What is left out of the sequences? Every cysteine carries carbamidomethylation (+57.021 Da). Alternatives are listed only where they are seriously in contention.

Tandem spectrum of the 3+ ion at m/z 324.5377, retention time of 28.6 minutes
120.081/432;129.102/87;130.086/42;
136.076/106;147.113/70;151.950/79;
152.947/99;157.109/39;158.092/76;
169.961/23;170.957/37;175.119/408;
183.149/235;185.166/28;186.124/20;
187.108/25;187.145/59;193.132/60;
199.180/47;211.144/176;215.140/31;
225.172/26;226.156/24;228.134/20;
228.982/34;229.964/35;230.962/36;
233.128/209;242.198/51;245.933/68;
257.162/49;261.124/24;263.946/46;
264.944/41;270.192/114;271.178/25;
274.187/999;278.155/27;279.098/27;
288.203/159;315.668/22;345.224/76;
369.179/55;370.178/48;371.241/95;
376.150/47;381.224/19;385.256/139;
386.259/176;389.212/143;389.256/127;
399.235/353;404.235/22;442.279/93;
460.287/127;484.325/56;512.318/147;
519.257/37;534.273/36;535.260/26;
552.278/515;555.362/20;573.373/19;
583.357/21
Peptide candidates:
* RIELATIR (high, 99%)
Elemental formula: C42H78N14O12 | Theoretical neutral mass: 970.5924 Da | Precursor error: -1.1 ppm | Intensity explained: 28% | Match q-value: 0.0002 | Order not fixed by the main ion series: R1-I2
Matched peaks:
y1-H2O	157.11
y1-NH3	158.09
y1	175.12
y3-H2O++	186.12
a2	242.20
b2	270.19
y2-NH3	271.18
y2	288.20
a3	371.24
b3-H2O	381.22
b3	399.24
y4-H2O	442.28
y4	460.29
a4	484.33
b4	512.32
y5-H2O	555.36
y5	573.37
b5	583.36

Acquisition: The sample: organism: Metallosphaera javensis; material: whole cells; treatment: none (host monoculture). Peptides were produced with trypsin as the protease. Fragmentation: HCD; instrument: Orbitrap Exploris 480.